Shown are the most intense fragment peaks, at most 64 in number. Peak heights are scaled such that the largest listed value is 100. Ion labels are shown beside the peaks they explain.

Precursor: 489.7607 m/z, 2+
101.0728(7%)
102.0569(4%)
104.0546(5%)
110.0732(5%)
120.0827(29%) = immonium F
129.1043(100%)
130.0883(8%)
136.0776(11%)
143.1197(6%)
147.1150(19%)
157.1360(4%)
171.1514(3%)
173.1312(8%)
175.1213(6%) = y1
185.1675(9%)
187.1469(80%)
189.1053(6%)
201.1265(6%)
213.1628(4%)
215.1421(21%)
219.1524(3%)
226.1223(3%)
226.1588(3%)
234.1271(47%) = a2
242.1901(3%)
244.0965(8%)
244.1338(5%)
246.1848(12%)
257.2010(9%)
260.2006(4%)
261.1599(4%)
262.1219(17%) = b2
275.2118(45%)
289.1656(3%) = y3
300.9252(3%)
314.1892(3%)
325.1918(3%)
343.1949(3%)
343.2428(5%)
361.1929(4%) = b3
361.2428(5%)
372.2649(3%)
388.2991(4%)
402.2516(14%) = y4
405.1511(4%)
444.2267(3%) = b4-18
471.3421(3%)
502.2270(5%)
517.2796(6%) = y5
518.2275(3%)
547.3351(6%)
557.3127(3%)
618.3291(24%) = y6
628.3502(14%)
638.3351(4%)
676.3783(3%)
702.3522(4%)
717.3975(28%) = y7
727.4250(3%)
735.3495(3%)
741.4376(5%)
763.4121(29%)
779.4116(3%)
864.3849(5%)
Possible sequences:
1) (cam)-GFVTDIGGR [0.70]

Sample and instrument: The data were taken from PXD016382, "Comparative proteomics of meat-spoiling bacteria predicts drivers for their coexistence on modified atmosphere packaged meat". The sample: material: bacterial cells; medium: meat simulation medium; time: exponential growth phase. Peptides were produced with trypsin as the protease. Instrument = Q Exactive HF-X; fragmentation = HCD.